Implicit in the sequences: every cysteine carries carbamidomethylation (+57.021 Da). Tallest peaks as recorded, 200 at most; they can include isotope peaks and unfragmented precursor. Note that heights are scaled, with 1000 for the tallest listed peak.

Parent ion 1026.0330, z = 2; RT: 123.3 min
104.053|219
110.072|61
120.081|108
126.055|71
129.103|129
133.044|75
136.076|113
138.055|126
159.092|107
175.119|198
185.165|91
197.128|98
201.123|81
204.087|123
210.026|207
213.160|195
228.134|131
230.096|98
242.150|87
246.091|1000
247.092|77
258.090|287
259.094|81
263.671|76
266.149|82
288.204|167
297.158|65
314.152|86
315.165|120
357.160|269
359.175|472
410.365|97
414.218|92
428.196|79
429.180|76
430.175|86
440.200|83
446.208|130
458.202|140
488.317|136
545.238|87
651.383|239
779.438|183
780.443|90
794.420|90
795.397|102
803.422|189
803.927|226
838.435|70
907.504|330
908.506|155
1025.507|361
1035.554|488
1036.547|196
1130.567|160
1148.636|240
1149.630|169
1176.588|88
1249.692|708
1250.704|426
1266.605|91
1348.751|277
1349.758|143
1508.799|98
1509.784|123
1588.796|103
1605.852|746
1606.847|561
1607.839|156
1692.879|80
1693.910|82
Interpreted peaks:
y1	175.12
y2	288.20
y4	488.32
y5	651.38
y6	779.44
y7	907.50
y8	1035.55
y9	1148.64
y10	1249.69
y11	1348.75
y12	1508.80
y13	1605.85
y13++	803.42
y14	1692.88
b2	246.09
b3	359.18
b4	446.21
y13-NH3	1588.80
y13-H2O++	794.42
y14-NH3++	838.44
b4-H2O	428.20
b4-NH3	429.18
LS internal	201.12
NL internal	228.13
PC-CO internal	230.10
LQ internal	242.15
PC internal	258.09
NLS-H2O internal	297.16
NLS internal	315.17
PCV internal	357.16
Imm-M	104.05
Imm-C(cam)	133.04
Imm-Y	136.08
b2 isotope	247.09
PC internal isotope	259.09
y6 isotope	780.44
y13++ isotope	803.93
y7 isotope	908.51
y9 isotope	1149.63
y10 isotope	1250.70
y11 isotope	1349.76
y13 isotope	1606.85
y13 2nd isotope	1607.84
Match: MNLSPCVTLQQQYSLLR
Posterior probability: 0.90
Could also be: nothing close
Elemental formula: C88H147N25O27S2; Error: +8.5 ppm; Matched intensity: 74%; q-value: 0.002; Observed mass: 2050.051 Da; Termini: one end was not made by the enzyme; Residues the ladder does not order: M1-N2, S14-L15

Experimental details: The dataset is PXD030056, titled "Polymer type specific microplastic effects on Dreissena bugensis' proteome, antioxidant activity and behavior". Organism of origin: Dreissena rostriformis bugensis. Sample conditions: material: digestive gland. Protease: trypsin. Data acquired on Q Exactive HF-X.